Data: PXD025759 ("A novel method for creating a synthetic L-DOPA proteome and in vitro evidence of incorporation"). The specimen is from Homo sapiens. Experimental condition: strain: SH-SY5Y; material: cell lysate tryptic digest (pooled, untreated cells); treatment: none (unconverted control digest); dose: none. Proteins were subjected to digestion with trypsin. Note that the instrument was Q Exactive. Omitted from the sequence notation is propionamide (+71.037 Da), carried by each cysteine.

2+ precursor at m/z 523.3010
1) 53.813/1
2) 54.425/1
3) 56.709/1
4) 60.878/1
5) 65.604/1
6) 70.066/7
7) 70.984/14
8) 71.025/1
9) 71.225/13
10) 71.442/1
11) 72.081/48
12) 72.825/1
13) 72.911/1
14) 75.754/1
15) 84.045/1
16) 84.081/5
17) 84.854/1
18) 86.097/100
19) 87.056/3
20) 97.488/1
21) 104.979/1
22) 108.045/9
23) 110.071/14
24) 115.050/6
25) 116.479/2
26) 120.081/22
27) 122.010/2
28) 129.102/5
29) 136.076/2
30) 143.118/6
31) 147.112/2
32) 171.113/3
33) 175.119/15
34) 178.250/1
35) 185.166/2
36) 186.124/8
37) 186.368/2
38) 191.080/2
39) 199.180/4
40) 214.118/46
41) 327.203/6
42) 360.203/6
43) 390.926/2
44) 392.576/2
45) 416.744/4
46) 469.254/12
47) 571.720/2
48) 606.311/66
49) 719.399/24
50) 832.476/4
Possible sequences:
- [Carbamyl]-AVILHFFR, highly likely, 85%
Molecular formula: C51H76N14O10 | Calculated mass: 1044.5869 Da | Precursor mass error: +0.5 ppm | Share of listed intensity explained: 79% | Bonds covered: 6 of 7 | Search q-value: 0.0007 | Measured neutral mass: 1044.587 Da
Marked peaks: 175.119 [y1]; 469.254 [y3]; 606.311 [y4]; 719.399 [y5]; 360.203 [y5++]; 832.476 [y6]; 416.744 [y6++]; 115.050 [b1]; 214.118 [b2]; 327.203 [b3]; 87.056 [a1]; 186.124 [a2]; 72.081 [imm V]; 86.097 [imm L/I]; 110.071 [imm H]; 120.081 [imm F]